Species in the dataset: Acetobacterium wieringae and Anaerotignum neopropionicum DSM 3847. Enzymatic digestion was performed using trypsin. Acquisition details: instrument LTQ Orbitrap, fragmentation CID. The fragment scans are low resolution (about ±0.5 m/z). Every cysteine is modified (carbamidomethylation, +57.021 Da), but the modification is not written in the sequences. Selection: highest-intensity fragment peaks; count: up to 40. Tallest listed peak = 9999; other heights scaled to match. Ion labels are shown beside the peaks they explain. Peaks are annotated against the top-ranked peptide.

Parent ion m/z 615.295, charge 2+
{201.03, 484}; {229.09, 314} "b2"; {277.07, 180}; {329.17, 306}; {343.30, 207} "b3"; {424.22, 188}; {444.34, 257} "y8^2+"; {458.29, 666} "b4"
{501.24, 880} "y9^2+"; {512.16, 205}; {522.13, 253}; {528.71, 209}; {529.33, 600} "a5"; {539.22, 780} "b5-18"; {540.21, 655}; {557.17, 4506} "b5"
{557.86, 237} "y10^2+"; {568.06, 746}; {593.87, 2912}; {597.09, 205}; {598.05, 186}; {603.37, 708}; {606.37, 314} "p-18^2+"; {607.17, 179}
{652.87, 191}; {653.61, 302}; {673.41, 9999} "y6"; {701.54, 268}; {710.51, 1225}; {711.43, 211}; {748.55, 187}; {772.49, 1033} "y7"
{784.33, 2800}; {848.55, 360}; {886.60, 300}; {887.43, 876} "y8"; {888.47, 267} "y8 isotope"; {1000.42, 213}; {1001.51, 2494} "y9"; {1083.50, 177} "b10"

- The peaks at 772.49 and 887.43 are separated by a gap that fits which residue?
  The two peaks differ by 114.94; this matches aspartate (D), residue mass 115.03.

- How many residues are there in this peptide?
  It has 11 residues.

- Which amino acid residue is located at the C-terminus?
  Lysine [K].

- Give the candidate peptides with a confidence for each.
  DINDVPWDGAK
Probability: 0.99